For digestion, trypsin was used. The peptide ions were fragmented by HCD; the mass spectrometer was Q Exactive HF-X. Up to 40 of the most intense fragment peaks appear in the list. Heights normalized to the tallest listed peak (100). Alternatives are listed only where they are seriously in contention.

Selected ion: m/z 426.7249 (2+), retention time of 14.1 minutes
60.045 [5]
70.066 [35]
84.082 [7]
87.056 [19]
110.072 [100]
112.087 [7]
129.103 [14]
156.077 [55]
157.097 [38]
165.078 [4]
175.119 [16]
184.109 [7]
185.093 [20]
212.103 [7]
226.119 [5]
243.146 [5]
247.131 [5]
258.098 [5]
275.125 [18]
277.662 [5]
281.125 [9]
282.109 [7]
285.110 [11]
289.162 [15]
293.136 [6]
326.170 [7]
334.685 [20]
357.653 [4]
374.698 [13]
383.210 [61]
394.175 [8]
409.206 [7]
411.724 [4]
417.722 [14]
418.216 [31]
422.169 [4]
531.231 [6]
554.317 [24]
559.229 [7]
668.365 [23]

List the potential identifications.
SPNKHNR
Probability: 99%
Competing matches: -

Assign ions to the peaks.
110.072 (imm. H), 383.210 (y6 2+), 157.097 (a2), 70.066 (imm. P), 418.216 (parent-NH3 2+), 554.317 (y4), 668.365 (y5), 185.093 (b2), 334.685 (y5 2+), 87.056 (imm. N), 175.119 (y1), 289.162 (y2), 417.722 (parent-H2O 2+), 374.698 (y6-NH3 2+), 281.125 (b3-H2O), 84.082 (imm. K-NH3), 112.087 (imm. R-NH3), 326.170 (y5-NH3 2+), 184.109 (int. PN-CO), 282.109 (b3-NH3), 212.103 (int. PN), 243.146 (int. NK), 60.045 (a1), 277.662 (y4 2+)

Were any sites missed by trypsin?
The chain stayed uncut after K4, which makes 1.